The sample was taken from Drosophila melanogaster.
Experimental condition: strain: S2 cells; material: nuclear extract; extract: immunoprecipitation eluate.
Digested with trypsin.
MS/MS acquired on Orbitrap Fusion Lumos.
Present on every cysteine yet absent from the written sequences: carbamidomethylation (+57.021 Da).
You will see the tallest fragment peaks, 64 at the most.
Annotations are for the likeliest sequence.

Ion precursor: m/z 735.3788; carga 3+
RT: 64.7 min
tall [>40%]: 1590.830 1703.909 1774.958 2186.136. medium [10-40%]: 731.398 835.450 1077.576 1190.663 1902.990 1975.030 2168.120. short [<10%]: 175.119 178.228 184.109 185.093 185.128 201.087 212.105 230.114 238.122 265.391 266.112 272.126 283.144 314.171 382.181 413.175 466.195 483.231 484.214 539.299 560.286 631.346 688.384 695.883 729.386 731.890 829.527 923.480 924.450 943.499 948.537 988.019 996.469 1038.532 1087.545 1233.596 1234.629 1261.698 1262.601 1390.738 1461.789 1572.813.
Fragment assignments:
ion	m/z
y1	175.12
internal-AL	185.13
internal-AE	201.09
b2-H2O	212.11
b2	230.11
y4-NH3^2+	272.13
b3-H2O	283.14
b4-NH3	413.18
b5-H2O	483.23
b5-NH3	484.21
y8^2+	539.30
y4	560.29
y10^2+	631.35
y5	688.38
y11^2+	695.88
precursor-H2O^3+	729.39
y12^2+	731.40
y6	835.45
y16-H2O^2+	943.50
y7	948.54
y17^2+	988.02
b10-H2O	996.47
y18^2+	1038.53
y8	1077.58
y9	1190.66
y10	1261.70
y11	1390.74
y12	1461.79
y13-H2O	1572.81
y13	1590.83
y14	1703.91
y15	1774.96
y17	1975.03
Best match: QTAEALEAEAIEIFKEQQR
Confidence: very high, 99%
Formula: C95H154N26O34; Precursor error: +1.1 ppm; Bond coverage: 15 of 18; Protein match: Glucosidase 2 subunit beta (GCS2beta, Q9VJD1); Location: 195-213; Precursor neutral mass: 2203.115 Da; Stretches of unproven order: A3-E4, E16-Q18